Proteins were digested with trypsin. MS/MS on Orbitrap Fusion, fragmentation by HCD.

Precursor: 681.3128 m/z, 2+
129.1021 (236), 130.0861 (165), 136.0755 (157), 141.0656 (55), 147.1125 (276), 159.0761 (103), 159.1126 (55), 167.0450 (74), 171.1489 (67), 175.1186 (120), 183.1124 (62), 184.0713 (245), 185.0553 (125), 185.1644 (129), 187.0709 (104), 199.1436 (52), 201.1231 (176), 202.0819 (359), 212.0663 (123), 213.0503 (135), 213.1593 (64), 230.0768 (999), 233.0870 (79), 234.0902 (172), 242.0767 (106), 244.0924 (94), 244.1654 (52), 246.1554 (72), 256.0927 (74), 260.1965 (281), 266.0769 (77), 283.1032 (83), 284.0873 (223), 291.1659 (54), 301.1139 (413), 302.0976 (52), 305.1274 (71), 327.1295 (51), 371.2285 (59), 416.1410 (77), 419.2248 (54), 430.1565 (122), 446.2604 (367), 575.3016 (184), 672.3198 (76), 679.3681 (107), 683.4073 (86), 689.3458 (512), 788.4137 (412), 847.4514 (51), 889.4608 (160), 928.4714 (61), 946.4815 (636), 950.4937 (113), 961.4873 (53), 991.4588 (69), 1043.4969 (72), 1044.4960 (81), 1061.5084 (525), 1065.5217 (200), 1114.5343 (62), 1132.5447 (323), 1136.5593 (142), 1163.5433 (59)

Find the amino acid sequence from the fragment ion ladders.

At charge 2+, a precursor m/z of 681.3128 gives a neutral mass of 1360.611 Da.

y series, C-terminal residue first, counted from water plus a proton (19.018):
y1 147.1125: +128.0947 = K
y2 260.1965: +113.0840 = L/I
y ion 446.2604: +186.0639 = perhaps W, or A + D, or E + G (order unknown)
y ion 575.3016: +129.0412 = E
y ion 689.3458: +114.0442 = N
y ion 788.4137: +99.0679 = V
y ion 889.4608: +101.0471 = T
y ion 946.4815: +57.0207 = G
y ion 1061.5084: +115.0269 = D
y ion 1132.5447: +71.0363 = A
Final y -> MH+: 229.07 = perhaps D + N (order unknown)

b series, read from the N-terminus, beginning at a proton (1.007):
b2 230.0768: +229.0695 = perhaps D + N (order unknown)
b3 301.1139: +71.0371 = A
b4 416.1410: +115.0271 = D

So far the sequence reads (229.0695 Da)ADGTVNE(186.0639 Da)LK, with masses in place of the unread parts. L = Leu or Ile.

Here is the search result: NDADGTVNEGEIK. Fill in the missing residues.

The gap of 229.0695 is ND, calculated 229.070.
The gap of 186.0639 is GE, calculated 186.064.
The whole peptide comes to 1360.611 Da, against 1360.611 measured.

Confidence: secure, 99%
Explained peaks:
* 129.10 = y1-H2O+
* 130.09 = y1-NH3+
* 141.07 = int(GT-H2O)
* 147.11 = y1+
* 159.08 = int(GT)
* 183.11 = int(TV-H2O)
* 187.07 = int(DA)
* 201.12 = int(TV)
* 202.08 = a2+
* 212.07 = b2-H2O+
* 213.05 = b2-NH3+
* 230.08 = b2+
* 244.09 = int(NE)
* 260.20 = y2+
* 283.10 = b3-H2O+
* 284.09 = b3-NH3+
* 301.11 = b3+
* 302.10 = int(DAD)
* 371.23 = y3-H2O+
* 416.14 = b4+
* 430.16 = int(NEGE)
* 446.26 = y4+
* 575.30 = y5+
* 689.35 = y6+
* 788.41 = y7+
* 889.46 = y8+
* 928.47 = y9-H2O+
* 946.48 = y9+
* 1043.50 = y10-H2O+
* 1044.50 = y10-H2O+ isotope
* 1061.51 = y10+
* 1114.53 = y11-H2O+
* 1132.54 = y11+